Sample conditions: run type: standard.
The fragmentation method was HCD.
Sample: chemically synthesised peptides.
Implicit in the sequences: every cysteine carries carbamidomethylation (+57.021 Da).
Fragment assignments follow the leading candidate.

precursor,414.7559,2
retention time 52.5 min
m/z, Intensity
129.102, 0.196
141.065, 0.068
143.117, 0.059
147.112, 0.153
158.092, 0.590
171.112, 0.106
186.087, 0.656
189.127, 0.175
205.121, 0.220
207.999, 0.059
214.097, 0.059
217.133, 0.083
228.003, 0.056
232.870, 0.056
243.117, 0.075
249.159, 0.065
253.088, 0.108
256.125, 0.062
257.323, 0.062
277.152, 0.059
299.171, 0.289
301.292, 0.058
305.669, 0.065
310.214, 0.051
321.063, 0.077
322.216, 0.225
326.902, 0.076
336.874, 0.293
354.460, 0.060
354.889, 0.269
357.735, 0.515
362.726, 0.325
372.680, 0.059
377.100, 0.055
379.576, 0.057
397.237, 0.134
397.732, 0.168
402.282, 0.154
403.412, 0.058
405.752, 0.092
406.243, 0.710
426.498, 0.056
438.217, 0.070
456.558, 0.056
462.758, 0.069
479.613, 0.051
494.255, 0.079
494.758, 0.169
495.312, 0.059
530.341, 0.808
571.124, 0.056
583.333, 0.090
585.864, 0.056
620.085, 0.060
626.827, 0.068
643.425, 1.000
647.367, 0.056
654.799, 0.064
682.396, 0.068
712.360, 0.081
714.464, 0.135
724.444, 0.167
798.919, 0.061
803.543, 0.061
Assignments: {"y1+ +K": 147.112, "y3+ +RV": 402.282, "y4+ +Q": 530.341, "y5+ +L": 643.425, "y5++": 322.216, "y6+ +A": 714.464, "y6++": 357.735, "b2+ +NA": 186.087, "b3+ +L": 299.171, "b5+ +QR": 583.333, "b6+ +V": 682.396, "y1-H2O+": 129.102, "a2+": 158.092, "prec-H2O++": 405.752, "prec-NH3++": 406.243}
Peptide candidates: {"NALQRVK": "99%"}
Molecular formula: C35H65N13O10 | Theoretical neutral mass: 827.4977 Da | Error: -0.6 ppm | Share of listed intensity explained: 56% | Bond coverage: 6 of 6 | Precursor neutral mass: 827.497 Da | Stretches of unproven order: none